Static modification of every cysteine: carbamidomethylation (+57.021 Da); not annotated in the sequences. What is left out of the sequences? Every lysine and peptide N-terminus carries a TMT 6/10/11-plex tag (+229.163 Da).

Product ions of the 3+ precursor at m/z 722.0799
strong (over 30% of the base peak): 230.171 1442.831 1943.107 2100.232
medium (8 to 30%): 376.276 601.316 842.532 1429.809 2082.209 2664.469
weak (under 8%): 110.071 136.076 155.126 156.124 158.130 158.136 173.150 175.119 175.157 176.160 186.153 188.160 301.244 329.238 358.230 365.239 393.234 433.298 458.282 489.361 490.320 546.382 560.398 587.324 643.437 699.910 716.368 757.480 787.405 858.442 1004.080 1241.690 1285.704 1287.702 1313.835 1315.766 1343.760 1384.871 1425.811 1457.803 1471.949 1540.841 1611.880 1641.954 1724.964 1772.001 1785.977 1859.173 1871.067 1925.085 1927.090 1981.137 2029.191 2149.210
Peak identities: 376.276 y1, 489.361 y2, 560.398 y3, 329.238 b1, 458.282 b2, 587.324 b3, 716.368 b4, 787.405 b5, 858.442 b6, 1343.760 b8, 1457.803 b9, 643.437 y4-CH4SO, 757.480 y5-CH4SO, 1313.835 y8-CH4SO, 1384.871 y9-CH4SO, 1772.001 y12-CH4SO, 1540.841 b10-CH4SO, 1611.880 b11-CH4SO, 1724.964 b12-CH4SO, 301.244 a1, 1315.766 a8, 1429.809 a9, 230.171 intact tag
Shortlist:
- VEEEAAQKNM[Oxidation]ALK (confidence 90%)
Mods: oxidation on M10
Explained intensity: 32%
Stretches of unproven order: Q7-K8

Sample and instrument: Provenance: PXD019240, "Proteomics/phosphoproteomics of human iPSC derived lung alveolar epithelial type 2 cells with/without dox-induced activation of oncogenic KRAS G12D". The sample was prepared from Homo sapiens. Conditions of this sample: strain: iPSC line with NKX2-1 GFP and SFTPC tdTomato reporters; material: iPSC-derived alveolar epithelial type 2 cells; genotype: doxycycline-inducible KRAS G12D in AAVS1; extract: whole proteome; tmt mix: doxycycline vs vehicle. The proteins had been digested by trypsin. Spectra were acquired on Q Exactive HF-X. The peak lists were processed by MaxQuant, which moves fragments of known charge to their 1+ m/z.